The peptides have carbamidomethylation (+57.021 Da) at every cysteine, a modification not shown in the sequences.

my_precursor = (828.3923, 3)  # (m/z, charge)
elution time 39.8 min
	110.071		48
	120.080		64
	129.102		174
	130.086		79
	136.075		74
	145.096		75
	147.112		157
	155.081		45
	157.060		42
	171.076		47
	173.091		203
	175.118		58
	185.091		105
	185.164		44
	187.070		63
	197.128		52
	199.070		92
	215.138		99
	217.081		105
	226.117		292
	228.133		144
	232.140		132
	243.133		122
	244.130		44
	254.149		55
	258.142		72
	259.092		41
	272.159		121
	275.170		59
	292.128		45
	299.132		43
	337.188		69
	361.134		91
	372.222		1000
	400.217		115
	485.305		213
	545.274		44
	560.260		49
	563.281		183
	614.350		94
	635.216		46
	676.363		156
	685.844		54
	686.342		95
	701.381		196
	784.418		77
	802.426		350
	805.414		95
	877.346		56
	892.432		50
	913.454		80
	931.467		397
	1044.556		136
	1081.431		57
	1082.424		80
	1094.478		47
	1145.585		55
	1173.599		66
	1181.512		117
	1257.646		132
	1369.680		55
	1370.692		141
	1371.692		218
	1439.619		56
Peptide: TAVQYIESSDSEEIETSELPQK [near certain]
Mass error: -1.9 ppm | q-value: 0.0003 | Protein's organism: Homo sapiens | Order taken from the database: T1-A2, S9-E12
Peak labels: 372.222 = y3, 931.467 = y8, 802.426 = y7, 226.117 = internal PQ, 485.305 = y4, 173.091 = b2, 701.381 = y6, 563.281 = b5, 129.102 = y1-H2O, 147.112 = y1, 676.363 = b6, 228.133 = internal VQ, 1044.556 = y9, 243.133 = internal IE, 272.159 = b3, 400.217 = b4, 217.081 = internal ES, 215.138 = internal IE-CO, 805.414 = b7, 614.350 = y5, 199.070 = internal ES-H2O, 913.454 = y8-H2O, 130.086 = y1-NH3, 784.418 = y7-H2O, 145.096 = a2, 136.075 = Y immonium, 258.142 = y2-NH3, 1173.599 = y10, 275.170 = y2, 1439.619 = b13, 254.149 = b3-H2O, 892.432 = b8, 292.128 = internal QY, 155.081 = b2-H2O, 545.274 = b5-H2O, 259.092 = internal EE

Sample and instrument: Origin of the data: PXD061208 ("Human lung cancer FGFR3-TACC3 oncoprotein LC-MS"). Sampled organism(s): Homo sapiens. Conditions of this sample: strain: A549; material: cell lysate immunoprecipitate; genotype: FGFR3 overexpression; extract: anti-FLAG immunoprecipitation. Proteolysis was carried out with trypsin. The measurements used Orbitrap Exploris 480 as the mass spectrometer and HCD for fragmentation.